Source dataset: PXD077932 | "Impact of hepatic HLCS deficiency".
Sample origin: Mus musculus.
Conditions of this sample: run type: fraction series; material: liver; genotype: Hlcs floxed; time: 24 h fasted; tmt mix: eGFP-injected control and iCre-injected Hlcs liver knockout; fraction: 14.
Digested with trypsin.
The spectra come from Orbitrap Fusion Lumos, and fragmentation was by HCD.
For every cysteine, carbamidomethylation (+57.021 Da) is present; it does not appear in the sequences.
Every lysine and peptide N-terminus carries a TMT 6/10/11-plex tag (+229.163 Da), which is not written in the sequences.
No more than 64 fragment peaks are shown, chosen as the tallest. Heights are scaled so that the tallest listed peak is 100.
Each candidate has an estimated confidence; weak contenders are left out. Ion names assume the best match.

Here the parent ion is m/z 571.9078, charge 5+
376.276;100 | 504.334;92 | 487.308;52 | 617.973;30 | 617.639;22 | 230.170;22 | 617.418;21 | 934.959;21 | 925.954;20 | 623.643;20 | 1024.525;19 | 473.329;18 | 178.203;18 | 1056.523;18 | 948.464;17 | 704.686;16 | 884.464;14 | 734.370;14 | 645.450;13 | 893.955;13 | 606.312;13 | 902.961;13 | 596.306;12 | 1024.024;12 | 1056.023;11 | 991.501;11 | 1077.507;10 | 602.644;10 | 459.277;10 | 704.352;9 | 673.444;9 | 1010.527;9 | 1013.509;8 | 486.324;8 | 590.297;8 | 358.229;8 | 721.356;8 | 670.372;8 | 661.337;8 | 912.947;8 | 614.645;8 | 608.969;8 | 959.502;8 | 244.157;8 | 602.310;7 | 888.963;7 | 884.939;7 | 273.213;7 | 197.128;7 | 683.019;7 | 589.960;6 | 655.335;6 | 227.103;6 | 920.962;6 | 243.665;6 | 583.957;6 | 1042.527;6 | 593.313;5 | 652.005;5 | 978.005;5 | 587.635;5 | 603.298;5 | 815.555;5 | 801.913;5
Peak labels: 376.276 (y1+ +K); 504.334 (y2+ +Q); 617.418 (y3+ +L); 358.229 (b1+ +Q); 459.277 (b2+ +T); 606.312 (b3+ +M[+15.9949]); 734.370 (b4+ +Q); 948.464 (b6+ +VD); 1077.507 (b7+ +E); 721.356 (b10++ +HAR); 589.960 (b13+++ +PQT); 934.959 (b14++ +T); 623.643 (b14+++); 991.501 (b15++ +L); 661.337 (b15+++); 1056.023 (b16++ +E); 704.352 (b16+++); 486.324 (y2-H2O+); 487.308 (y2-NH3+); 244.157 (y2-NH3++); 670.372 (b4-CH4SO+); 884.464 (b6-CH4SO+); 1013.509 (b7-CH4SO+); 925.954 (b14-H2O++); 230.170 (whole tag); 590.297 (b13+++ isotope); 704.686 (b16+++ isotope); 1056.523 (b16++ isotope)
Shortlist:
  QTM[+15.9949]QVDEHARPQTTLEQLQK | 99%
PTMs: oxidation on M3 | Chemical formula: C115[13C]8H205N33[15N]2O40S | Explained intensity: 62% | Bond coverage: 14 of 19 | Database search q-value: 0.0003 | Taxon: Mus musculus | Measured neutral mass: 2854.503 Da | Residues the ladder does not order: V5-D6, H8-R10, P11-T13